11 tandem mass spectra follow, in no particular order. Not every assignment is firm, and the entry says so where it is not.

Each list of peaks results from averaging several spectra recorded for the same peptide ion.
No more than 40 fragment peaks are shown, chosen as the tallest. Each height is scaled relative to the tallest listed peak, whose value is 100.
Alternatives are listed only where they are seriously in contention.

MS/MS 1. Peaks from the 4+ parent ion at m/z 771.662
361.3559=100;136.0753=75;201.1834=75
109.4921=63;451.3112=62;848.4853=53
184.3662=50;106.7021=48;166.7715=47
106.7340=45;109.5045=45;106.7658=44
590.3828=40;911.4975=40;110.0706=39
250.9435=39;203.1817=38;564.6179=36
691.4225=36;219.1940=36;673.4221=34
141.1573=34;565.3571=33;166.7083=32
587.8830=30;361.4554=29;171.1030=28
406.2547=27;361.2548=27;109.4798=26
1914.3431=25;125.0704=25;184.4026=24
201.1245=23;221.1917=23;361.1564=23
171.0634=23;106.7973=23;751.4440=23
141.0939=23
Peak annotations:
110.0706,H immonium
136.0753,Y immonium
361.1564,internal-VC[Carbamidomethyl]T
406.2547,b1
451.3112,y1
565.3571,y2
590.3828,b3
673.4221,b4-18
691.4225,b4
751.4440,y3
848.4853,y4
911.4975,b6
Best hit: [iTRAQ8plex]-TLATYGIN[Deamidated]AVC[Carbamidomethyl]THLGC[Carbamidomethyl]VVPWNK[iTRAQ8plex] - probable, 90%
Calculated mass: 3082.6194 Da
Intensity explained: 31%
Protein match: Cytochrome b6-f complex iron-sulfur subunit, chloroplastic (petC, Q9ZR03)
Residues: 147-168
Residues whose order the peaks leave open: L2-A3, Y5-G6, I7-V18

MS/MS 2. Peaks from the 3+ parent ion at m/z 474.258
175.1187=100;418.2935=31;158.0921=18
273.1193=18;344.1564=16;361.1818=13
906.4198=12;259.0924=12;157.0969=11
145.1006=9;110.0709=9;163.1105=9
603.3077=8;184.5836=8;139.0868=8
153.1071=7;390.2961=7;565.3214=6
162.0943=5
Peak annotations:
158.0921,y1-17
175.1187,y1
273.1193,y2-17
344.1564,y3-17
361.1818,y3
390.2961,a1
418.2935,b1
603.3077,y5
906.4198,y8
Best hit: [iTRAQ8plex]-IPSTDEIADR - uncertain, 50% or [iTRAQ8plex]-IPSSEEIADR - uncertain, 45%
Another sequence also explains some of the peaks.

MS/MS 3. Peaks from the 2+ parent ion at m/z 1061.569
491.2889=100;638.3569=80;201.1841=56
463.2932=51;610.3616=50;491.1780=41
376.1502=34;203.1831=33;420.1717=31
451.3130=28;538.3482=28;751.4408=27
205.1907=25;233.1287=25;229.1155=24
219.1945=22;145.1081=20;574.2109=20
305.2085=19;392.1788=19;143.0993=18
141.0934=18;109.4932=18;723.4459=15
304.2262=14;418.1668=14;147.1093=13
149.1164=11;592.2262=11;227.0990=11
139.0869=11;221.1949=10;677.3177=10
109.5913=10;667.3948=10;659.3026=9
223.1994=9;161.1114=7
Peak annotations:
305.2085,cleaved tag
376.1502,internal-PYD
451.3130,y1
463.2932,a1
491.1780,internal-PYDD
491.2889,b1
538.3482,y2
592.2262,internal-PYDDT
610.3616,a2
638.3569,b2
667.3948,y3
723.4459,a3
751.4408,b3
Best hit: [iTRAQ8plex]-WFLPYDDTLESK[iTRAQ8plex] - secure, 99%
Calculated mass: 2121.1244 Da
Intensity explained: 52%
Protein match: Myrosinase 2 (TGG2, Q9C5C2)
Residues: 290-301
Residues whose order the peaks leave open: P4-L9

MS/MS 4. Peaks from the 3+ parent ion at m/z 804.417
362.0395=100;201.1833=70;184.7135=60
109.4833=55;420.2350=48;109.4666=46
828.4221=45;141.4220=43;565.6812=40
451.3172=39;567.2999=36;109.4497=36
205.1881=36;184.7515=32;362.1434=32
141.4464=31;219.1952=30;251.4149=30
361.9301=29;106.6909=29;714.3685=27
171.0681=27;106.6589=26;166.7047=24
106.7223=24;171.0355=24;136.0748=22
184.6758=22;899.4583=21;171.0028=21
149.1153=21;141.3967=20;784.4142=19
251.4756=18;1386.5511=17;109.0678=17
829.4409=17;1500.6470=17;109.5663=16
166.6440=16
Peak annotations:
420.2350,b1
451.3172,y1
567.2999,b2
714.3685,b3
784.4142,y4
828.4221,b4
899.4583,b5
Best hit: [iTRAQ8plex]-DFFNAGSLTEQLDSMK[iTRAQ8plex] - probable, 90%
Calculated mass: 2410.2300 Da
Intensity explained: 18%
Protein match: Phosphoglucan, water dikinase, chloroplastic (GWD3, Q6ZY51)
Residues: 434-449
Residues whose order the peaks leave open: G6-L12, D13-M15

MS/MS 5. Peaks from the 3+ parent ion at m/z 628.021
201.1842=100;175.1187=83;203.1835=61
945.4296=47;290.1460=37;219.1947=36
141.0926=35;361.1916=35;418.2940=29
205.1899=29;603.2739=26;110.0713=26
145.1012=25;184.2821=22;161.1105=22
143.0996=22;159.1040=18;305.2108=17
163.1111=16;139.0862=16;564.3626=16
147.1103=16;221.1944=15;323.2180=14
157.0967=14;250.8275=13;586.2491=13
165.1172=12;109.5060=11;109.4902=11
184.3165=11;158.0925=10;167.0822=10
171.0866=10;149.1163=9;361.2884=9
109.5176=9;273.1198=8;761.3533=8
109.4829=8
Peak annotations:
158.0925,y1-17
175.1187,y1
273.1198,y2-17
290.1460,y2
305.2108,cleaved tag
418.2940,b1
586.2491,y5-17
603.2739,y5
761.3533,y7
945.4296,y9
Best hit: [iTRAQ8plex]-ISK[iTRAQ8plex]PSSAPSEDR - secure, 99%
Calculated mass: 1881.0417 Da
Intensity explained: 30%
Protein match: Dihydrolipoyllysine-residue acetyltransferase component 2 of pyruvate dehydrogenase complex, mitochondrial (At3g13930, Q8RWN9)
Residues: 235-246
Residues whose order the peaks leave open: S2-K3, P4-S5, S6-A7, P8-E10

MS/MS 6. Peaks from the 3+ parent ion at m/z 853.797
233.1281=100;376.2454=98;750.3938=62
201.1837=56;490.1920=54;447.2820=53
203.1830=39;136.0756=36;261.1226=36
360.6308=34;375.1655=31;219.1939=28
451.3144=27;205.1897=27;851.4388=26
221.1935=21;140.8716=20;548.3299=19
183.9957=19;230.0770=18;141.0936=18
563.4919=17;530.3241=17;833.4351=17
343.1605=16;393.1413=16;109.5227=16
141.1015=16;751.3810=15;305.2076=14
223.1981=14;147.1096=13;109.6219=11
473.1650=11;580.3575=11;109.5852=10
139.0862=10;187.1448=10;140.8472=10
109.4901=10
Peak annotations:
136.0756,Y immonium
305.2076,cleaved tag
343.1605,internal-NDI
375.1655,internal-PYN
376.2454,b1
393.1413,internal-YND
447.2820,b2
451.3144,y1
490.1920,internal-PYND
530.3241,b3-18
548.3299,b3
580.3575,y2
750.3938,b5
833.4351,b6-18
851.4388,b6
Best hit: [iTRAQ8plex]-AATSDTLTAPYNDIAAVEK[iTRAQ8plex] - probable, 90%
Calculated mass: 2558.3689 Da
Intensity explained: 46%
Protein match: Glutamate-1-semialdehyde 2,1-aminomutase 2, chloroplastic (GSA2, Q42522)
Residues: 218-236
Residues whose order the peaks leave open: S4-D5, L7-V17

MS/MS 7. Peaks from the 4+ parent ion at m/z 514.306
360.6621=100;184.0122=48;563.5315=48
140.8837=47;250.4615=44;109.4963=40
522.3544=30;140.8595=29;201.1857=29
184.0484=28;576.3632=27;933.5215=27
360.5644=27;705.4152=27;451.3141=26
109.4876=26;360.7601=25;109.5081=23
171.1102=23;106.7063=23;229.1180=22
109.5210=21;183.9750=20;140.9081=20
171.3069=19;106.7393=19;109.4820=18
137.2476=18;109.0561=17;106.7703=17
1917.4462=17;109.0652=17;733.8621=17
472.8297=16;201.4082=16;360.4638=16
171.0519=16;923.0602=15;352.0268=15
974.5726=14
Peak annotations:
451.3141,y1
522.3544,y2
576.3632,b3
705.4152,b4
933.5215,b6
Best hit: [iTRAQ8plex]-SALELDLLEIMAK[iTRAQ8plex] - probable, 90%
Calculated mass: 2053.1954 Da
Intensity explained: 13%
Protein match: Flavone 3'-O-methyltransferase 1 (OMT1, Q9FK25)
Residues: 38-50
Residues whose order the peaks leave open: S1-L3, L5-D6, L7-M11

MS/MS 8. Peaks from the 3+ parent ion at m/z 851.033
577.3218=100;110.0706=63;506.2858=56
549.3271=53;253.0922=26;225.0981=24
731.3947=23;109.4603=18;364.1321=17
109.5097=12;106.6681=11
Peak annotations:
110.0706,H immonium
225.0981,internal-SH
253.0922,internal-HD
506.2858,b3
549.3271,a4
577.3218,b4
731.3947,b6
Best hit: [iTRAQ8plex]-SGGAPGAGGESSTEEEDESHDEL - uncertain, 60% or something unlisted - uncertain, 40%

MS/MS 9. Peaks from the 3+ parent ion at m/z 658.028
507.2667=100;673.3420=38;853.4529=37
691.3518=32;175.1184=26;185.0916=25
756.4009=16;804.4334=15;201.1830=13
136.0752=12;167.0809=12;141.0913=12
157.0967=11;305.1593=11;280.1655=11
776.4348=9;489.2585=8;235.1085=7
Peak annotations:
157.0967,internal-PS-28
167.0809,internal-PS-18
175.1184,y1
185.0916,internal-PS
235.1085,internal-SF
305.1593,y2-17
489.2585,b2-18
507.2667,b2
673.3420,b4-18
691.3518,b4
756.4009,y6
776.4348,a5
804.4334,b5
853.4529,y7
Best hit: [iTRAQ8plex]-SDPSLLTTPSLSFFR - probable, 90%
Calculated mass: 1971.0620 Da
Intensity explained: 88%
Protein match: FAM10 family protein At4g22670 (At4g22670, Q93YR3)
Residues: 18-32
Residues whose order the peaks leave open: S1-D2, P3-S4, L6-T8, S10-F14

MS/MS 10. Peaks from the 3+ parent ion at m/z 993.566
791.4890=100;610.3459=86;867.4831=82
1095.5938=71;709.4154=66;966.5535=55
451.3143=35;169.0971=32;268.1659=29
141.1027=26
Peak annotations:
141.1027,internal-PA-28
169.0971,internal-PA
268.1659,internal-IGP
451.3143,y1
610.3459,b3
709.4154,b4
791.4890,y5
867.4831,b6
966.5535,b7
1095.5938,b8
Best hit: [iTRAQ8plex]-SFAVTGVEPSVMGIGPAVAIPAATK[iTRAQ8plex] - probable, 90%
Calculated mass: 2977.6772 Da
Intensity explained: 100%
Protein match: 3-ketoacyl-CoA thiolase 5, peroxisomal (KAT5, Q570C8)
Residues: 323-347
Residues whose order the peaks leave open: S1-A3, T5-G6, P9-I20, P21-T24

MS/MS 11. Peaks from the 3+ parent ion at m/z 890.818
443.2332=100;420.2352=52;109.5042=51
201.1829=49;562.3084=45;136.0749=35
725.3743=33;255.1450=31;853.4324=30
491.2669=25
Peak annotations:
136.0749,Y immonium
255.1450,y2-17
420.2352,b1
443.2332,y4
491.2669,b2
562.3084,b3
725.3743,b4
853.4324,b5
Best hit: [iTRAQ8plex]-DAAYQIIK[iTRAQ8plex]DELMLDGNPR - probable, 90%
Calculated mass: 2669.4308 Da
Intensity explained: 78%
Protein match: Glutamate decarboxylase 2 (GAD2, Q42472)
Residues: 39-56
Residues whose order the peaks leave open: I6-D14, G15-R18

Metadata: Sampled organism(s): Arabidopsis thaliana. The spectra were recorded with HCD fragmentation.